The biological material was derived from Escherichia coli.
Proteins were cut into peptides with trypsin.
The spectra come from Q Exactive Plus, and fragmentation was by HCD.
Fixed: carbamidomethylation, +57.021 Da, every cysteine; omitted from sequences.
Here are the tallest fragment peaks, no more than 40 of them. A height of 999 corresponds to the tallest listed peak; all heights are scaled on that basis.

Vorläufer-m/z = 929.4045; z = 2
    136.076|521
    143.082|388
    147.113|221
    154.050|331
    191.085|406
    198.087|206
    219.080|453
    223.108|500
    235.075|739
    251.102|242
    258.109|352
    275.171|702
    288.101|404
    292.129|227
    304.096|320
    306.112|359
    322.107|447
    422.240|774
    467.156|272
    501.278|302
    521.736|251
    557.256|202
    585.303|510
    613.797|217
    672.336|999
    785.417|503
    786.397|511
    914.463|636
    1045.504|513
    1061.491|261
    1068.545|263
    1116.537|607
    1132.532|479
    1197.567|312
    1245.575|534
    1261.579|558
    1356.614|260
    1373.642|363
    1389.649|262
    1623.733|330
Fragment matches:
ion	m/z
Y immonium	136.076
y1	147.113
int SY-CO	223.108
b2	235.075
int SY	251.102
b3-CH4SO	258.109
y3	275.171
int YQ	292.129
b3-H2O	304.096
b3	322.107
y4	422.240
b4-H2O	467.156
y5	585.303
y6	672.336
y7	785.417
y8	914.463
y9	1045.504
y10	1116.537
y11	1245.575
y12-NH3	1356.614
y12	1373.642
y14	1623.733
Top candidate: SM[Oxidation]SYQEAMELSYFGAK
Estimated confidence: 99%
Lower-ranked matches: nothing close
Mods: oxidation on M2
Calculated mass: 1856.7961 Da
Error: -0.9 ppm
Explained intensity: 63%
Protein match: Bifunctional aspartokinase/homoserine dehydrogenase 1 (thrA, P00561)
Position in protein: 248-263
Organism: Escherichia coli
Order not fixed by the main ion series: S1-M2, G14-A15